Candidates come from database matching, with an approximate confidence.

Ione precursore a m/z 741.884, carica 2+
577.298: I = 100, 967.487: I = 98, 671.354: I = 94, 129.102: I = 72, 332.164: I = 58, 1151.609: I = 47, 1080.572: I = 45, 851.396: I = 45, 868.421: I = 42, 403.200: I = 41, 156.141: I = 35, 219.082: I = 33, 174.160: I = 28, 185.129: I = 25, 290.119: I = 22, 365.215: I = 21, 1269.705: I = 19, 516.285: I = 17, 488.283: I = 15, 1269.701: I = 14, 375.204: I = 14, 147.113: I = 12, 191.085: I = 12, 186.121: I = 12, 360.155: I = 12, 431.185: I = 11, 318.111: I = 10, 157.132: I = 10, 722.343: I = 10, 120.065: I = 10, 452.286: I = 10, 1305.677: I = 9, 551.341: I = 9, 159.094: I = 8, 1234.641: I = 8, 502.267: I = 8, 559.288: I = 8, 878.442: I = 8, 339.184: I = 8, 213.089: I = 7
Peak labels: 147.113 y1 +K; 365.215 y3 +FA; 577.298 y5 +PD; 868.421 y7 +QY; 967.487 y8 +V; 1080.572 y9 +L; 1151.609 y10 +A; 185.129 b2 +LA; 332.164 b3 +M[Oxidation]; 403.200 b4 +A; 516.285 b5 +L; 129.102 y1-18; 559.288 y5-18; 722.343 y6-18; 851.396 y7-17; 1234.641 y11-64; 1305.677 y12-64; 452.286 b5-64; 157.132 a2; 375.204 a4; 213.089 int. PD; 290.119 int. AM[Oxidation]A; 360.155 int. PDF
Sequence: LAM[Oxidation]ALVQYPDFAK
Confidence in the match: very strong, 99%
Modified residues: oxidation on M3; Calculated monoisotopic mass: 1481.7588 Da; Share of listed intensity explained: 69%; Peptide ends: one end was not made by the enzyme; Order not shown by the fragments: L1-A2, Q7-Y8, P9-D10, F11-A12

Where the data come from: Digest: trypsin.